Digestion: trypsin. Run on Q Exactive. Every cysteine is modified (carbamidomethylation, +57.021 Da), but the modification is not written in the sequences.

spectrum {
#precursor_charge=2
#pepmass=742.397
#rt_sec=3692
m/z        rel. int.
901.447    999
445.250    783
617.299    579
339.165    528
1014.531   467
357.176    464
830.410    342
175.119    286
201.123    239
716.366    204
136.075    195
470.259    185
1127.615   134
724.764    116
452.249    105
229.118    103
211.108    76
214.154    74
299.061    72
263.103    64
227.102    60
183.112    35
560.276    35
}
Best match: EVQLLANVGDAAGAR
P(correct): 99%
Explained intensity: 90% | Bond coverage: 10 of 14 | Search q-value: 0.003 | Peptide ends: one end was not made by the enzyme
Peaks accounted for:
m/z 901.447: y10
m/z 445.250: y5
m/z 617.299: y7
m/z 339.165: b3-H2O
m/z 1014.531: y11
m/z 357.176: b3
m/z 830.410: y9
m/z 175.119: y1
m/z 201.123: a2
m/z 716.366: y8
m/z 470.259: b4
m/z 1127.615: y12
m/z 452.249: b4-H2O
m/z 229.118: b2
m/z 211.108: b2-H2O
m/z 560.276: y6